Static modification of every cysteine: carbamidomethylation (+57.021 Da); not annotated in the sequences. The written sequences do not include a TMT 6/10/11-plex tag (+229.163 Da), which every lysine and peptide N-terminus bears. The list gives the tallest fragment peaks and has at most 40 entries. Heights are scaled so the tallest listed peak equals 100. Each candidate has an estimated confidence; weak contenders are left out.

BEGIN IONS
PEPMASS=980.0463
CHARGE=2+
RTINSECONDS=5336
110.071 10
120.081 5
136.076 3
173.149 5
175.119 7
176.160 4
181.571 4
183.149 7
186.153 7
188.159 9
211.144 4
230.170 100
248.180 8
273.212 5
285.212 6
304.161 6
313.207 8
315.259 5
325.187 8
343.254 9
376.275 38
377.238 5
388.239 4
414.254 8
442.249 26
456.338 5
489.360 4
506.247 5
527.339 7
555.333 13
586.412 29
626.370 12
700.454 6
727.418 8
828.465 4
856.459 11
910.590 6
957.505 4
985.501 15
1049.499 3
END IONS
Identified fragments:
- 376.275: y1
- 489.360: y2
- 586.412: y3
- 700.454: y4
- 910.590: y6
- 727.418: y11^2+
- 506.247: b2
- 1049.499: b7
- 442.249: b2-CH4SO
- 555.333: b3-CH4SO
- 626.370: b4-CH4SO
- 856.459: b6-CH4SO
- 985.501: b7-CH4SO
- 325.187: internal PLN
- 230.170: cleaved tag
Putative IDs:
* M[+15.9949]EIATEEPLNPIK: 99%
Mods: oxidation on M1 | Precursor error: -1.0 ppm | Bond coverage: 6 of 12 | Taxon: Mus musculus

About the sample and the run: Taxonomy: Mus musculus. Sample details: strain: C57BL/6J background; material: hippocampus; time: postnatal day 20; extract: total proteome (phospho-enrichment flow-through), high-pH reversed-phase fraction; tmt mix: 5 control and 5 Ndr1/2 double knockout hippocampi; fraction: high-pH fraction 4. The protein sample was treated with trypsin for digestion. MS/MS on Orbitrap Eclipse, fragmentation by HCD.